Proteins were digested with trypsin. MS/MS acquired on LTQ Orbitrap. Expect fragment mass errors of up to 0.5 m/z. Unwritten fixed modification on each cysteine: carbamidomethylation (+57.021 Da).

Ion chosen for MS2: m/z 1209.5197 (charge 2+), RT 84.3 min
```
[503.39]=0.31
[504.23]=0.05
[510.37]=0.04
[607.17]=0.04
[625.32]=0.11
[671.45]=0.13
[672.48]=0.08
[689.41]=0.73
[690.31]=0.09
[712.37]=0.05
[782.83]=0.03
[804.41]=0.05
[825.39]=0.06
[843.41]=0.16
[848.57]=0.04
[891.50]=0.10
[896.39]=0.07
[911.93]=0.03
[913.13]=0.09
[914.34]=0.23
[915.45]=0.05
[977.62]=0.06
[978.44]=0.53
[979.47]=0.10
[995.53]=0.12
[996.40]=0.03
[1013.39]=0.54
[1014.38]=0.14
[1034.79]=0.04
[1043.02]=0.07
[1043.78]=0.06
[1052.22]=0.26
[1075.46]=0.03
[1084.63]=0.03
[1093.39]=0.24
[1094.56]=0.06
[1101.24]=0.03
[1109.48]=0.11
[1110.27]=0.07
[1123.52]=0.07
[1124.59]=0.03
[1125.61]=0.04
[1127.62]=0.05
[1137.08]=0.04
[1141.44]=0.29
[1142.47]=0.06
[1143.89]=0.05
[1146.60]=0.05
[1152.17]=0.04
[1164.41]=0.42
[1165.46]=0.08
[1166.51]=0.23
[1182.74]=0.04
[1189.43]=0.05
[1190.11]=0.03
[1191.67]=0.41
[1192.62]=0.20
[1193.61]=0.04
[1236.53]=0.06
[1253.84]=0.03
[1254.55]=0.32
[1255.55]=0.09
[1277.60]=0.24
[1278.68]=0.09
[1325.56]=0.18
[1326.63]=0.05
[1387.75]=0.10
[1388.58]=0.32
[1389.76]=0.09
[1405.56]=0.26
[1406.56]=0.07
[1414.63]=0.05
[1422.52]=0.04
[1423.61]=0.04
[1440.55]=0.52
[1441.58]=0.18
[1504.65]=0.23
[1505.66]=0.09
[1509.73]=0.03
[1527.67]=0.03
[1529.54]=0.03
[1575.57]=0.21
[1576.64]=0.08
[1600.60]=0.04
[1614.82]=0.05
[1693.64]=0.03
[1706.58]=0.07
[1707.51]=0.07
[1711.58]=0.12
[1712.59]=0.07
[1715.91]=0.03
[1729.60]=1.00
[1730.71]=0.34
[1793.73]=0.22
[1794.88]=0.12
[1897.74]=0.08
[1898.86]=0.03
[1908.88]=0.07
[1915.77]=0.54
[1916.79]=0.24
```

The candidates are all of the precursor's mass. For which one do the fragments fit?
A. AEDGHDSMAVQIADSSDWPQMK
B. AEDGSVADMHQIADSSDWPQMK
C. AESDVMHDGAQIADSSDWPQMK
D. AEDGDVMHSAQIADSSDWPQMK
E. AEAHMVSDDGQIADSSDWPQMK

Option A. Count the b and y ions that match: 30 for A, 21 for B, 20 for C, 21 for D and 19 for E.

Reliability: confident, 99%
Fragment assignments: b17 1729.60 | y5 689.41 | b10 1013.39 | b18 1915.77 | y8 978.44 | b14 1440.55 | y10 1164.41 | b17 isotope 1730.71 | b12 1254.55 | y12-NH3 1388.58 | y4 503.39 | b11 1141.44 | y19^2 1052.22 | y12 1405.56 | y11 1277.60 | b18 isotope 1916.79 | y9 1093.39 | b9 914.34 | y13 1504.65 | y16 1793.73 | b13 1325.56 | b14 isotope 1441.58 | b8 843.41 | b10 isotope 1014.38 | b17-H2O 1711.58 | y16 isotope 1794.88 | b6 625.32 | y20^2 1109.48 | y7 891.50 | y8 isotope 979.47 | b12 isotope 1255.55 | y12-NH3 isotope 1389.76 | y11 isotope 1278.68 | y13 isotope 1505.66 | y5 isotope 690.31 | b18-H2O 1897.74 | y10 isotope 1165.46 | b11-H2O 1123.52 | y17 1908.88 | b9-H2O 896.39 | y12 isotope 1406.56 | b11 isotope 1142.47 | b8-H2O 825.39 | y9 isotope 1094.56 | b12-H2O 1236.53 | b9 isotope 915.45 | y6 804.41 | b13 isotope 1326.63 | b7 712.37 | y4 isotope 504.23 | b14-NH3 1423.61 | b14-H2O 1422.52 | b6-H2O 607.17 | b15-H2O 1509.73 | y9-H2O 1075.46 | b15 1527.67 | b11-H2O isotope 1124.59